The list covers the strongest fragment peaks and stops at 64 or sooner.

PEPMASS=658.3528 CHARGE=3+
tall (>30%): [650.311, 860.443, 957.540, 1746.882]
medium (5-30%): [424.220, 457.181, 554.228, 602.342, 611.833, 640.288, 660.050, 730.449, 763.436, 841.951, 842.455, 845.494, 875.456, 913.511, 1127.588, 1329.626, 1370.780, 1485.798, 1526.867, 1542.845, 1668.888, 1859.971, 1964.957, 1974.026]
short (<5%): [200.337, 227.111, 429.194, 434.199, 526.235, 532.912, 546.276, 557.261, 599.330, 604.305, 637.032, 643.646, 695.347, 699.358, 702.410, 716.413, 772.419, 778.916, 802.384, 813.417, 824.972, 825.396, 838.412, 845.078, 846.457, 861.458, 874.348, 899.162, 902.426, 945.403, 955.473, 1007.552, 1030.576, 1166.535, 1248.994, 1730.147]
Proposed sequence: LLGM(ox)GDIEGLIDKVNELK
Chance of being right: 0.90
Mods: oxidation on M4 | Chemical formula: C86H149N21O29S | Monoisotopic mass: 1972.0551 Da | Matched intensity: 25% | Bond coverage: 8 of 17 | Protein's organism: Homo sapiens | Order not fixed by the main ion series: G3-M4, I7-G9, L10-D12, V14-K18
Peak assignments: 602.342 = y5, 730.449 = y6, 902.426 = b9, 1370.780 = y12, 1485.798 = y13, 1542.845 = y14, 1746.882 = y16, 1859.971 = y17

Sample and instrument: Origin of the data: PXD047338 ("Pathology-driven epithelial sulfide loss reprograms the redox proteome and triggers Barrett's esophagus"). organism=Homo sapiens. Sample details: material: esophageal biopsy. Digestion of the proteins employed trypsin. Analysis was carried out on timsTOF Pro 2.